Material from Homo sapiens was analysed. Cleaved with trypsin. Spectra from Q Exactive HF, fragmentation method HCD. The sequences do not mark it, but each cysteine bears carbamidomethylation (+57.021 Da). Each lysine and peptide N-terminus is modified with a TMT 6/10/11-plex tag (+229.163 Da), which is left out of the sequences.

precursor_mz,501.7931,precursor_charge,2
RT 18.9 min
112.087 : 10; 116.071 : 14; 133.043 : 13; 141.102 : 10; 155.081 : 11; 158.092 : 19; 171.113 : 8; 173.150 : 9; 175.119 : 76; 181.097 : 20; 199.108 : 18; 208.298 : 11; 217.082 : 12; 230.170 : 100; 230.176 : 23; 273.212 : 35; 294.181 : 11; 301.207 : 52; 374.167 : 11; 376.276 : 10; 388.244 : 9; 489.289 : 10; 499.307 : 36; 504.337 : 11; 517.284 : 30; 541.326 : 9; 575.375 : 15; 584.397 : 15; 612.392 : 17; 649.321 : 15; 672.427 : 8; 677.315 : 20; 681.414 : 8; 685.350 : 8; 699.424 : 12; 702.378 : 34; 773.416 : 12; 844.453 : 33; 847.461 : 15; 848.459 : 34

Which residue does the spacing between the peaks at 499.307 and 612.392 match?
A gap of 113.085 fits leucine or isoleucine (L/I), residue mass 113.084.

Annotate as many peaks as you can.
- y_1 +R, 175.12
- y_6, 702.38
- b_1 +A, 301.21
- b_3 +PT, 499.31
- b_4 +I, 612.39
- b_5 +S, 699.42
- y_1-NH3, 158.09
- y_3-NH3, 374.17
- y_6-NH3, 685.35
- b_5-H2O, 681.41
- a_1, 273.21
- a_4, 584.40
- imm. R-NH3, 112.09
- whole tag, 230.17

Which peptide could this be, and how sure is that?
APTISER
Est. probability: 99%

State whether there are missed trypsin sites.
Zero.

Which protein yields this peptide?
Serine/threonine-protein kinase OSR1 (OXSR1, O95747), residues 308 to 314.